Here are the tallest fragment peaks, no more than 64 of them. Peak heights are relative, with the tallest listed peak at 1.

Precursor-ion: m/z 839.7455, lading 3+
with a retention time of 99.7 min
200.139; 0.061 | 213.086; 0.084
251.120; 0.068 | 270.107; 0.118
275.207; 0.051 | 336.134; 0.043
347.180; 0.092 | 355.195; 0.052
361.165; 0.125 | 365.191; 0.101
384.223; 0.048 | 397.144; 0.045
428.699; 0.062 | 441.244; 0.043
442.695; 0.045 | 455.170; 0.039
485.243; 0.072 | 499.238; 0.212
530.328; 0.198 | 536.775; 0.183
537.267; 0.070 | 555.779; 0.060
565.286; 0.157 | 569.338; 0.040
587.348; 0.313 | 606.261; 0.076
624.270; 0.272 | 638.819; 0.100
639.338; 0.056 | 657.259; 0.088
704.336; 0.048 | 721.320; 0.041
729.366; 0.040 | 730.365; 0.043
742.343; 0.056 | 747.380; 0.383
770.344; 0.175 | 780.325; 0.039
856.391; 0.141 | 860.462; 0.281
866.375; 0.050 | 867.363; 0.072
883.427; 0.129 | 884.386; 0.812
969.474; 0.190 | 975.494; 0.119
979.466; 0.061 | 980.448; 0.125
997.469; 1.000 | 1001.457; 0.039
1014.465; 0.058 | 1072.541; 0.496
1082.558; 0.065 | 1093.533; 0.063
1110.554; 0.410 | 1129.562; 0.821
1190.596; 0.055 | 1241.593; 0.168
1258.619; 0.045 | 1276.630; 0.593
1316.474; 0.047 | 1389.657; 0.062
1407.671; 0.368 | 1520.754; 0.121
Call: NLHGDSPYLIMFGPDIC[Carbamidomethyl]GPGTKK (99%)
Mods: carbamidomethylation on C17
Precursor mass error: -1.8 ppm
Intensity explained: 88%
Backbone bonds with an ion: 15 of 22
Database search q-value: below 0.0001
Measured neutral mass: 2516.215 Da
Residues the ladder does not order: N1-H3, G4-S6, P19-T21
Fragment ions: a2 (200.139) | internal PD (213.086) | internal GPD (270.107) | y2 (275.207) | internal MFG (336.134) | b3-H2O (347.180) | b7++ (361.165) | b3 (365.191) | internal PGTK (384.223) | internal HGDS (397.144) | b8++ (442.695) | b9++ (499.238) | y5 (530.328) | y10++ (536.775) | b10++ (555.779) | y11++ (565.286) | y6-H2O (569.338) | y6 (587.348) | b6-H2O (606.261) | b6 (624.270) | y12++ (638.819) | y13++ (704.336) | b7 (721.320) | y7-H2O (729.366) | y7 (747.380) | a8 (856.391) | y8 (860.462) | b8-H2O (866.375) | b8-NH3 (867.363) | b8 (884.386) | a9 (969.474) | y9 (975.494) | b9-H2O (979.466) | b9-NH3 (980.448) | b9 (997.469) | y10 (1072.541) | a10 (1082.558) | b10-NH3 (1093.533) | b10 (1110.554) | y11 (1129.562) | b11 (1241.593) | y12-H2O (1258.619) | y12 (1276.630) | y13-H2O (1389.657) | y13 (1407.671) | y14 (1520.754)

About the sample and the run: Taxon: Mytilus edulis. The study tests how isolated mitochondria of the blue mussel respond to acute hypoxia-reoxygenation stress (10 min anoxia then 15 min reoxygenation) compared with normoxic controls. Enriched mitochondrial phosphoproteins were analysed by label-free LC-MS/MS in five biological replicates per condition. Digestive gland mitochondria; Pro-Q Diamond phosphoprotein enrichment; short SDS-PAGE, in-gel reduction, alkylation, trypsin digestion, StageTip cleanup; nano-LC reversed phase ESI-MS/MS on Q Exactive Plus, label-free. The sample: material: digestive gland mitochondria; extract: phosphoprotein enrichment; treatment: hypoxia-reoxygenation (10 min anoxia, 15 min reoxygenation). The protein sample was treated with trypsin for digestion.